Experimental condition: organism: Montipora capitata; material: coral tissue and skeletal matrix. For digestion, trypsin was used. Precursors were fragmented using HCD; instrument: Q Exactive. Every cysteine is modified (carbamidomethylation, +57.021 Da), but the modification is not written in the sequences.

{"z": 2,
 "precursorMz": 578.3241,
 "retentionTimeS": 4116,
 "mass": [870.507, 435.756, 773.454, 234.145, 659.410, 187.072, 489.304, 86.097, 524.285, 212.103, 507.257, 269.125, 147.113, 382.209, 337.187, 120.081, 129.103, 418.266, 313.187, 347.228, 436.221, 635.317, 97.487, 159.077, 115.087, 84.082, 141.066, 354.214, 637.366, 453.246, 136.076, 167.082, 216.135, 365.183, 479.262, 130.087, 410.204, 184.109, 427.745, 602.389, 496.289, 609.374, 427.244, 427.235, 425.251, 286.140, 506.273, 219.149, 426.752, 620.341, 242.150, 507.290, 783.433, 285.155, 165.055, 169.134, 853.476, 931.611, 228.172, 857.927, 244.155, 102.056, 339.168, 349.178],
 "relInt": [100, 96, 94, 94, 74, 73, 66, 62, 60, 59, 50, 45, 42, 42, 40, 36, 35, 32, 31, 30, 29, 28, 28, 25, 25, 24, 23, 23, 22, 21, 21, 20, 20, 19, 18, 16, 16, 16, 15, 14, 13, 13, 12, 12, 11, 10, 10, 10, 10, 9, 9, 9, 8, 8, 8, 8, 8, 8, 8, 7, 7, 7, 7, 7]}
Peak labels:
ion	m/z
imm(K-NH3)	84.08
imm(L/I)	86.10
y1-H2O	129.10
y1-NH3	130.09
y1	147.11
a2	159.08
int. PN-CO	184.11
b2	187.07
int. PN	212.10
y2-H2O	216.14
y2	234.15
int. GLA	242.15
int. PNG	269.13
int. NGL	285.16
b3	286.14
int. GLAA	313.19
y3	347.23
b4-H2O	365.18
int. PNGL	382.21
y4	418.27
y9-H2O++	426.75
y9-NH3++	427.24
y9++	435.76
int. PNGLA	453.25
y5	489.30
int. PNGLAA	524.29
y6	602.39
y7	659.41
y8	773.45
y9-NH3	853.48
y9	870.51
First choice: ADVPNGLAAISK
ID confidence: 0.50
Not ruled out: ADVPNGLAALSK (prob. 0.50)
Measured neutral mass: 1154.634 Da